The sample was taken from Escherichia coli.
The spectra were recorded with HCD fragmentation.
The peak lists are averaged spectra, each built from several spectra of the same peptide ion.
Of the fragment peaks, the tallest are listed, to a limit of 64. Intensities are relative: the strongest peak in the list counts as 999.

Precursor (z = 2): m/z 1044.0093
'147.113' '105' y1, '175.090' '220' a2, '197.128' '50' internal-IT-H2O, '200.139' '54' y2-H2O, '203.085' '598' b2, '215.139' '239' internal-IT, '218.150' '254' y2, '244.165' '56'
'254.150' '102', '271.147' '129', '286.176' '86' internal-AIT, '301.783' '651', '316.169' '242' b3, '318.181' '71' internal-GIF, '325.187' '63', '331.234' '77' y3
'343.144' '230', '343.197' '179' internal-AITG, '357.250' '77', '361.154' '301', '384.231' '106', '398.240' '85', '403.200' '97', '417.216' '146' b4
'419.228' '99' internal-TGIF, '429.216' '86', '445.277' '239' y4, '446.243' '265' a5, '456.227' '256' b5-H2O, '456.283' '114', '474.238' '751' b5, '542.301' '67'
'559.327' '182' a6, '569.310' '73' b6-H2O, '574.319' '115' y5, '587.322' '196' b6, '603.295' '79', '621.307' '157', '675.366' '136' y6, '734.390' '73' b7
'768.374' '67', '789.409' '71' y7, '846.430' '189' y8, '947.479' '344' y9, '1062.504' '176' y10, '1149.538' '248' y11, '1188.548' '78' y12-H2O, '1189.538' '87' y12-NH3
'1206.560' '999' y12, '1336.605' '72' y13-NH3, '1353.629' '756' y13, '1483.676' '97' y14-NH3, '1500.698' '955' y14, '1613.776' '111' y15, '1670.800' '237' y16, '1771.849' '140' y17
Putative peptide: MAITGIFFGSDTGNTENIAK
Certainty: 0.99
Alternatives: none found
PTMs: none; Calculated mass: 2086.0041 Da; Explained intensity: 79%; Bond coverage: 18 of 19; Protein: Flavodoxin 1 (fldA, P61949); Organism: Escherichia coli; Stretches of unproven order: M1-A2